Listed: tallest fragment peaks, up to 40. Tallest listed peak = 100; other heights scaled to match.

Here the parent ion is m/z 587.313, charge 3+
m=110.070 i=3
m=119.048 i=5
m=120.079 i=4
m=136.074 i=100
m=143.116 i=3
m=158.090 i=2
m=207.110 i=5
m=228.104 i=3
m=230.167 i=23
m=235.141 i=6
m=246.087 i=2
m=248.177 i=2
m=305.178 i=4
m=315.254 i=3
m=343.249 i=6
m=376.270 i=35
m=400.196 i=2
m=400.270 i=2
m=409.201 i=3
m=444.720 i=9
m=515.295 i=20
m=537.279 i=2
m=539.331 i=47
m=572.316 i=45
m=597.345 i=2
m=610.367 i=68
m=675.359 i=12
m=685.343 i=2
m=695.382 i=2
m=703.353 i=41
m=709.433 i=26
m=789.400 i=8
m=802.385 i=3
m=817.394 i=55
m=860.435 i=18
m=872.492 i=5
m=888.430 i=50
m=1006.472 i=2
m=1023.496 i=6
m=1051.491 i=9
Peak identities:
376.270,y1
539.331,y2
610.367,y3
709.433,y4
872.492,y5
343.249,b1
400.270,b2
515.295,b3
572.316,b4
703.353,b5
817.394,b6
888.430,b7
1051.491,b8
685.343,b5-H2O
315.254,a1
675.359,a5
789.400,a6
860.435,a7
1023.496,a8
246.087,int. MN
136.074,imm(Y)
230.167,intact tag
Leading candidate: [TMT6plex]-IGDGMNAYVAYK[TMT6plex]
Confidence: 99%
Next best: none in contention
Mods: a TMT 6/10/11-plex tag on the N-terminus and a TMT 6/10/11-plex tag on K12 | Monoisotopic mass: 1758.9380 Da | Bonds covered: 11 of 11 | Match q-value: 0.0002 | From protein: Sorting nexin-1 (Snx1, Q9WV80) | Location: 155-166 | Species: Mus musculus | Neutral mass: 1758.917 Da | Residues whose order the peaks leave open: none

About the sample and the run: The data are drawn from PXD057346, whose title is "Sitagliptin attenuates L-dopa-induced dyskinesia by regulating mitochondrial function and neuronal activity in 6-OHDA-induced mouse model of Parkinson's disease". In terms of species, the sample is from Mus musculus. Digestion: trypsin. MS/MS on Orbitrap Exploris 240, fragmentation by HCD.